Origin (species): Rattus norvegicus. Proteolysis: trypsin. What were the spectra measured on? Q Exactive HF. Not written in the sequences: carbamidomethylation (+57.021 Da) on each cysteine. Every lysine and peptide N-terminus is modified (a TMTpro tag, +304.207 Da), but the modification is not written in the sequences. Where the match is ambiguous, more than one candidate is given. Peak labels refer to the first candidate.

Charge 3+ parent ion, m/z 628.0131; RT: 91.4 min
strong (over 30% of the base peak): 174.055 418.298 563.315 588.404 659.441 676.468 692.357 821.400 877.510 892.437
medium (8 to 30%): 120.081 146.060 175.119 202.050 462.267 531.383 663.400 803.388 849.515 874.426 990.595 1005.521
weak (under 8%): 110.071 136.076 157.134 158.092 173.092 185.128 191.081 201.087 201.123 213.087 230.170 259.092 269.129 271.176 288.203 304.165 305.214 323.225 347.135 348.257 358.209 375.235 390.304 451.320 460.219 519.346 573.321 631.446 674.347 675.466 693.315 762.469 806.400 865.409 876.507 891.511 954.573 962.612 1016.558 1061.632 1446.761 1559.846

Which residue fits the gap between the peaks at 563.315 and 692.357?
The residue mass of glutamate (E) is 129.043, which matches the gap of 129.042.

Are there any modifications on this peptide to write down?
Yes, as follows: dioxidation on W5.

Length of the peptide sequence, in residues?
It has 14 residues.

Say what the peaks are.
175.119: y1; 288.203: y2; 375.235: y3; 462.267: y4; 563.315: y5; 692.357: y6; 821.400: y7; 892.437: y8; 1005.521: y9; 418.298: b1; 531.383: b2; 588.404: b3; 659.441: b4; 877.510: b5; 990.595: b6; 1061.632: b7; 158.092: y1-NH3; 271.176: y2-NH3; 358.209: y3-NH3; 674.347: y6-H2O; 803.388: y7-H2O; 874.426: y8-H2O; 390.304: a1; 631.446: a4; 849.515: a5; 157.134: internal LA-CO; 173.092: internal AE-CO; 185.128: internal LA; 201.087: internal AE; 201.123: internal SL; 259.092: internal EE; 347.135: internal GAW(+31.99); 460.219: internal LGAW(+31.99); 305.214: cleaved tag

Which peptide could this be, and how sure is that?
ILGAW(+31.99)LAEETSSLR, strong, 90%